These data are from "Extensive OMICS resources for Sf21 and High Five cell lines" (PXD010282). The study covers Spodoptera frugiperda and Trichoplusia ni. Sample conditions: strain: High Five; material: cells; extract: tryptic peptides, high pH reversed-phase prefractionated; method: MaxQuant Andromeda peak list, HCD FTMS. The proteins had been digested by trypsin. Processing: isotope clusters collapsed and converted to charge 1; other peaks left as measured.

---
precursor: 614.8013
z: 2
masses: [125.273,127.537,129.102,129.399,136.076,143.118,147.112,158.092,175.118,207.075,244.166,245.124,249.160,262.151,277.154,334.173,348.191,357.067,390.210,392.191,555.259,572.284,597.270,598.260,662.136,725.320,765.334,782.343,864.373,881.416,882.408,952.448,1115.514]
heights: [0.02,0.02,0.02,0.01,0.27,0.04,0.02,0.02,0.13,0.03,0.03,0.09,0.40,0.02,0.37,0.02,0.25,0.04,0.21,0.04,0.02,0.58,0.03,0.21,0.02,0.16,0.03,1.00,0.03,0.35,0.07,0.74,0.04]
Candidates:
- LYAVGGYDGASR [0.99]
Molecular formula: C54H81N15O18; Monoisotopic mass: 1227.5884 Da; Backbone bonds with an ion: 8 of 11; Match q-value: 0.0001
Fragment annotation:
136.08 → Imm-Y
158.09 → y1-NH3
175.12 → y1
245.12 → y2-NH3
249.16 → a2
262.15 → y2
277.15 → b2
334.17 → int(YAV)
348.19 → b3
390.21 → y4
725.32 → y7
782.34 → y8
864.37 → y9-NH3
881.42 → y9
952.45 → y10
1115.51 → y11